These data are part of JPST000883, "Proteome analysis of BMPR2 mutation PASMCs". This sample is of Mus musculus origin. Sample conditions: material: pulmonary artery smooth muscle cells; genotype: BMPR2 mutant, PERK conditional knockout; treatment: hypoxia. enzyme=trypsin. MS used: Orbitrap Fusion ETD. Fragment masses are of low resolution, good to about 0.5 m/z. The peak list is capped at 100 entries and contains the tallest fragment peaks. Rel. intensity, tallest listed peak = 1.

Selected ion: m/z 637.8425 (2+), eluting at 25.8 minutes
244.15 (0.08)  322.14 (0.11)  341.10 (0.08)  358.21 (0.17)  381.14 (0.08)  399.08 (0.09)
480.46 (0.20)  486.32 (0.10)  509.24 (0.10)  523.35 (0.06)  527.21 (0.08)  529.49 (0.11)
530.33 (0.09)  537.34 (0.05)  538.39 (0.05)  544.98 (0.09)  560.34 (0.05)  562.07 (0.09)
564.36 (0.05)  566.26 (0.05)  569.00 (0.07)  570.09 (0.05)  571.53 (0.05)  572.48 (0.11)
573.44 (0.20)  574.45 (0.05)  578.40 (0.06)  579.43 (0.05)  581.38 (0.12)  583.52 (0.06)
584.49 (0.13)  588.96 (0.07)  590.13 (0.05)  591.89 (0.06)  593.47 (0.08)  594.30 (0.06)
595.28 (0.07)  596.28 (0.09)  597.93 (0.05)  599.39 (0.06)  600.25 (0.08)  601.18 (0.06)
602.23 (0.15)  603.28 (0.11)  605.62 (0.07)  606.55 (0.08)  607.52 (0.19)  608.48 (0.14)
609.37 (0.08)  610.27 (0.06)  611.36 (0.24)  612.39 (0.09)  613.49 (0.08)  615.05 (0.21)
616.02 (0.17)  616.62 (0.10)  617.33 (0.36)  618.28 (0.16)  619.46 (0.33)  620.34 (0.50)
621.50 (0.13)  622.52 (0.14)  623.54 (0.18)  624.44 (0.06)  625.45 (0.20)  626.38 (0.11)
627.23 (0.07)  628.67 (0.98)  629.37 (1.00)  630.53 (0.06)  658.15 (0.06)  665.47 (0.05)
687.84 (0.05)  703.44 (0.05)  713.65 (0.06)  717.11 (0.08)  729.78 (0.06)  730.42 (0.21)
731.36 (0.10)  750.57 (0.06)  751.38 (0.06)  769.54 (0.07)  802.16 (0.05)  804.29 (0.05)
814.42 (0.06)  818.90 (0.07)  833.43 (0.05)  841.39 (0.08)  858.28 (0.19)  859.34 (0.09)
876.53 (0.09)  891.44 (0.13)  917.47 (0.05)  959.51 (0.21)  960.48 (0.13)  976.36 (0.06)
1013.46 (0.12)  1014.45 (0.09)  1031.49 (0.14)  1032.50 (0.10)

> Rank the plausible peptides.
ESVTQIMKNPK
ID confidence: confident

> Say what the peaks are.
{"244.15": "y2", "358.21": "y3", "399.08": "b4-18", "480.46": "y8^2+", "486.32": "y4", "527.21": "b5-18", "573.44": "y10^2+", "617.33": "y5", "618.28": "y5 isotope", "628.67": "precursor-18^2+", "730.42": "y6", "731.36": "y6 isotope", "917.47": "b8", "959.51": "y8", "960.48": "y8 isotope", "1013.46": "b9-18", "1031.49": "b9", "1032.50": "b9 isotope"}

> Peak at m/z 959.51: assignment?
You are looking at y8 at m/z 959.51, which corresponds to the last 8 residues (TQIMKNPK), charge 1+.

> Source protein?
Sphingosine-1-phosphate lyase 1 (Sgpl1, Q8R0X7), residues 506 to 516.

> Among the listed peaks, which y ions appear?
y2, y3, y4, y5, y6, y8 and y10.

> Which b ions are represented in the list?
b8 and b9.